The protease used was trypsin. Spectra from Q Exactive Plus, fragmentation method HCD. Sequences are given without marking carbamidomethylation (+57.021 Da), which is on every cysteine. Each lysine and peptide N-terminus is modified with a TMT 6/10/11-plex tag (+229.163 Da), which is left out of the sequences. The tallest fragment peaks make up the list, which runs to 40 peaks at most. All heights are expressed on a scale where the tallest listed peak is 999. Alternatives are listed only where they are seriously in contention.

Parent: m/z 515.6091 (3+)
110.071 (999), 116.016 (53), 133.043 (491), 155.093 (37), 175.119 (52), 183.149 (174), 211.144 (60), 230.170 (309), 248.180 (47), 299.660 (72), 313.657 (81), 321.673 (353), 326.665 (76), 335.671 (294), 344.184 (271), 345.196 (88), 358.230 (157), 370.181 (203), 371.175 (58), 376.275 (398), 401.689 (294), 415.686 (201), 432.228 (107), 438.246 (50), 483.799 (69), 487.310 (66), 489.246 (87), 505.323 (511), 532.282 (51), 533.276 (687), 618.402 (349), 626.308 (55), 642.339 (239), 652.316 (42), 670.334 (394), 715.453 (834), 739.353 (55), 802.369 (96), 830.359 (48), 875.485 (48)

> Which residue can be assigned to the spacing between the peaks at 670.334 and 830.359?
Gap 160.025: cysteine (C) with carbamidomethylation, residue mass 160.031.

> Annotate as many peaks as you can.
110.071,immonium H
715.453,y(4)
533.276,b(3)
133.043,immonium C(cam)
376.275,y(1)
670.334,b(4)
618.402,y(3)
230.170,whole tag
335.671,b(4) 2+
642.339,a(4)
415.686,b(5) 2+
183.149,int. PL-CO
358.230,y(4) 2+
432.228,b(2)
802.369,a(5)
345.196,b(1)
326.665,b(4)-H2O 2+
487.310,y(2)-H2O
211.144,int. PL
371.175,int. CPL
438.246,y(5) 2+
875.485,y(5)
830.359,b(5)

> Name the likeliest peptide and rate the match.
DSTHCPLEK
Probability correct: 99%